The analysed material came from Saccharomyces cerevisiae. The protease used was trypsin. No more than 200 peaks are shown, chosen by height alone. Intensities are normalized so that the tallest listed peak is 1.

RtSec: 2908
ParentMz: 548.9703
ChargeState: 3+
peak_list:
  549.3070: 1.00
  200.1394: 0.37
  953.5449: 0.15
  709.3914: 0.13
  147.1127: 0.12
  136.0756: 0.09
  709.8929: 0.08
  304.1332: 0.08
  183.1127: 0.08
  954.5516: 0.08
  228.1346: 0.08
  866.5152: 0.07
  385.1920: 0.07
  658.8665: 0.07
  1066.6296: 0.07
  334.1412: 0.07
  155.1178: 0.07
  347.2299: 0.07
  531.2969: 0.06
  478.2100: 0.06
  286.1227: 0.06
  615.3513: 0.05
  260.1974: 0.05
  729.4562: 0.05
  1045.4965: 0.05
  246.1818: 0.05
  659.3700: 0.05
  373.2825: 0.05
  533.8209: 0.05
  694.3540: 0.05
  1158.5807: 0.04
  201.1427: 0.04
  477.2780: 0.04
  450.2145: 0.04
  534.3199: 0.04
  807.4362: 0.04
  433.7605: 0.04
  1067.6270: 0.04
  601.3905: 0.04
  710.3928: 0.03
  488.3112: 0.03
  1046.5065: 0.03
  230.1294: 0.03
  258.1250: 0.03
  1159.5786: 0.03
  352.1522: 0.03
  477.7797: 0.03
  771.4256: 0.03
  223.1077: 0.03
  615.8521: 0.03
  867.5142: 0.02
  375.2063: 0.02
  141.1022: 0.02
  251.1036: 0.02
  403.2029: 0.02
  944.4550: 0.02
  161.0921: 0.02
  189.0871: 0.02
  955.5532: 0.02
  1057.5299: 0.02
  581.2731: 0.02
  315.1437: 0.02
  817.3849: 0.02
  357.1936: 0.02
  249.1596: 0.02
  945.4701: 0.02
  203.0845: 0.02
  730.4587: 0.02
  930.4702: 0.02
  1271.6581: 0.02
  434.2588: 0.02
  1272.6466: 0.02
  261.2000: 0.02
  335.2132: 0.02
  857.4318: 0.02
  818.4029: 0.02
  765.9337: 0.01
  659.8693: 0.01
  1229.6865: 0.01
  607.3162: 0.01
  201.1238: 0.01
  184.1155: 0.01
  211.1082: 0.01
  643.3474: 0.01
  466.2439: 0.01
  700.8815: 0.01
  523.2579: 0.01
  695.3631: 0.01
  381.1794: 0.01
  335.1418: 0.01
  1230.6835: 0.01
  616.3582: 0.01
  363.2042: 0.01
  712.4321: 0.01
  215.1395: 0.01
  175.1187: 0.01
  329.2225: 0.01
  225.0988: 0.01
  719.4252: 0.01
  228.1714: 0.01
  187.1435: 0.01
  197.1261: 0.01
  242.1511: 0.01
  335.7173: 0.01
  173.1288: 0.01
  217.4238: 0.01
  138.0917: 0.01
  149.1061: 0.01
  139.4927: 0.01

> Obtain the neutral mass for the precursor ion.
A neutral mass of 1643.889 Da follows from (m/z − 1.00728) × 3.

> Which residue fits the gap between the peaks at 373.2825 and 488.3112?
The spacing comes out at 115.0287. That corresponds to aspartate (D), residue mass 115.0269.

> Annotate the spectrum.
  136.08 imm Y
  147.11 y(1)
  161.09 internal TS-CO
  173.13 internal LS-CO
  183.11 internal LS-H2O
  184.12 internal LS-H2O iso1
  187.14 y(3)++
  189.09 internal TS
  200.14 a(2)
  201.12 internal LS
  201.14 a(2) iso1
  211.11 b(2)-NH3
  215.14 internal LT
  223.11 internal SY-CO
  225.10 internal SH
  228.13 b(2)
  242.15 internal QI
  251.10 internal SY
  260.20 y(2)
  261.20 y(2) iso1
  334.14 internal TSY-H2O
  335.14 internal TSY-H2O iso1
  352.15 internal TSY
  373.28 y(3)
  433.76 y(7)++
  434.26 y(7)++ iso1
  450.21 b(8)-NH3++
  466.24 internal LSHQ
  477.28 y(8)++
  477.78 y(8)++ iso1
  488.31 y(4)
  533.82 y(9)++
  534.32 y(9)++ iso1
  601.39 y(5)
  615.35 y(10)++
  615.85 y(10)++ iso1
  616.36 y(10)++ iso2
  658.87 y(11)++
  659.37 y(11)++ iso1
  659.87 y(11)++ iso2
  700.88 y(12)-NH3++
  709.39 y(12)++
  709.89 y(12)++ iso1
  710.39 y(12)++ iso2
  712.43 y(6)-NH3
  729.46 y(6)
  730.46 y(6) iso1
  765.93 y(13)++
  866.52 y(7)
  867.51 y(7) iso1
  953.54 y(8)
  954.55 y(8) iso1
  955.55 y(8) iso2
  1066.63 y(9)
  1067.63 y(9) iso1
  1229.69 y(10)
  1230.68 y(10) iso1

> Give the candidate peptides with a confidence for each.
1. NLTSYLSHQIDLLK | near certain

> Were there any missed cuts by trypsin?
Zero.

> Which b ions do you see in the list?
b2.

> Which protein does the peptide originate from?
Translation initiation factor eIF2B subunit delta (GCD2, P12754), residues 318 to 331.

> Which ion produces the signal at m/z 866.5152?
It is y(7) at m/z 866.5152: the last 7 residues (HQIDLLK), charge 1+.